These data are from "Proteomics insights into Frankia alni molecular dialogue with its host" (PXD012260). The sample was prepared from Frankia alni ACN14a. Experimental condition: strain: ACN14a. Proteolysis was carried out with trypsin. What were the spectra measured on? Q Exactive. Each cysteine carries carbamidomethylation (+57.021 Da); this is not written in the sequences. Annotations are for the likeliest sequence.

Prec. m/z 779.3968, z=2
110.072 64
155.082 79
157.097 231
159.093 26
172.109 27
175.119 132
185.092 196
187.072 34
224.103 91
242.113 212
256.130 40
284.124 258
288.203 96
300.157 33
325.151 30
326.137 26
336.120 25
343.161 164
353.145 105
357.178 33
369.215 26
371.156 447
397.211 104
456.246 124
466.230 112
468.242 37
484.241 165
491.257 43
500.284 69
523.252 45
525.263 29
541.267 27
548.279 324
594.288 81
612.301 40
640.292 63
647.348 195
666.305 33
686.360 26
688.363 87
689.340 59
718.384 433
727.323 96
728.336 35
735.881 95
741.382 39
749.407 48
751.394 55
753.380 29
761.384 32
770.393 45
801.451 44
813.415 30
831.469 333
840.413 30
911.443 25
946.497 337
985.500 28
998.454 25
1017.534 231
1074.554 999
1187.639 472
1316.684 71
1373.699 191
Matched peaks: [(175.119, "y(1)"), (491.257, "y(4)"), (548.279, "y(5)"), (647.348, "y(6)"), (718.384, "y(7)"), (831.469, "y(8)"), (946.497, "y(9)"), (1017.534, "y(10)"), (1074.554, "y(11)"), (1187.639, "y(12)"), (1316.684, "y(13)"), (1373.699, "y(14)"), (735.881, "y(15)++"), (185.092, "b(2)"), (242.113, "b(3)"), (371.156, "b(4)"), (484.241, "b(5)"), (541.267, "b(6)"), (612.301, "b(7)"), (727.323, "b(8)"), (840.413, "b(9)"), (911.443, "b(10)"), (224.103, "b(3)-H2O"), (353.145, "b(4)-H2O"), (466.230, "b(5)-H2O"), (523.252, "b(6)-H2O"), (594.288, "b(7)-H2O"), (157.097, "a(2)"), (343.161, "a(4)"), (456.246, "a(5)"), (770.393, "precursor-H2O++"), (155.082, "internal PG"), (187.072, "internal GE"), (284.124, "internal PGE"), (300.157, "internal GEL"), (357.178, "internal GELG"), (397.211, "internal PGEL"), (525.263, "internal PGELGA")]
Possible sequences: {"SPGELGADIAVGSTQR": 0.99}
PTMs: none
Monoisotopic mass: 1556.7794 Da
Error: -0.3 ppm
Explained intensity: 86%
Cleavages seen: 13 of 15
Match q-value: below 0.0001
Source protein: Glycine dehydrogenase (decarboxylating) (gcvP, Q0RBX3)
Location: 323-338
Organism: Frankia alni
Order not shown by the fragments: S13-Q15